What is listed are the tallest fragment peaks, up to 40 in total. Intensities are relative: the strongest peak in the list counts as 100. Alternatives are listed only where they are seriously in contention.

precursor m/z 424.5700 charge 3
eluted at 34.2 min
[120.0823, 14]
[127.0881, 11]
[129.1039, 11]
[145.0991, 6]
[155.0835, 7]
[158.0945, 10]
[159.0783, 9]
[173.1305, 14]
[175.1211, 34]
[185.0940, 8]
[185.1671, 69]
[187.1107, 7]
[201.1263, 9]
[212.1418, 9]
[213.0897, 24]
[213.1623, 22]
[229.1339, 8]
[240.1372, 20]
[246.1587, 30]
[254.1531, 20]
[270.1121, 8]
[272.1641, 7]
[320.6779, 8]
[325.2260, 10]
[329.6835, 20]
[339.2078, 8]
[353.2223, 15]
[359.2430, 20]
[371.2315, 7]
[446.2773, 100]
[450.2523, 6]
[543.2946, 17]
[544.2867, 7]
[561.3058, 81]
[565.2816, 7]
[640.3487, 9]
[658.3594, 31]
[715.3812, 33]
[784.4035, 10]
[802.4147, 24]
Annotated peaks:
175.1211: y1
246.1587: y2
359.2430: y3
446.2773: y4
561.3058: y5
658.3594: y6
329.6835: y6(2+)
715.3812: y7
802.4147: y8
213.1623: b2
371.2315: b4
158.0945: y1-17
229.1339: y2-17
543.2946: y5-18
640.3487: y6-18
320.6779: y6-18(2+)
784.4035: y8-18
353.2223: b4-18
185.1671: a2
127.0881: internal GP-28
155.0835: internal GP
159.0783: internal GT
173.1305: internal TV-28
185.0940: internal PD-28
187.1107: internal VS
201.1263: internal TV
213.0897: internal PD
254.1531: internal LGT-18
270.1121: internal GPD
272.1641: internal LGT
Top hit: VLGTVSGPDSLAR
Conf.: 90%
Mass error: +0.0 ppm
Bond coverage: 10 of 12
Measured neutral mass: 1270.688 Da

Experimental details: The sample was prepared from Homo sapiens. The digesting enzyme was trypsin. Fragmentation was carried out by HCD.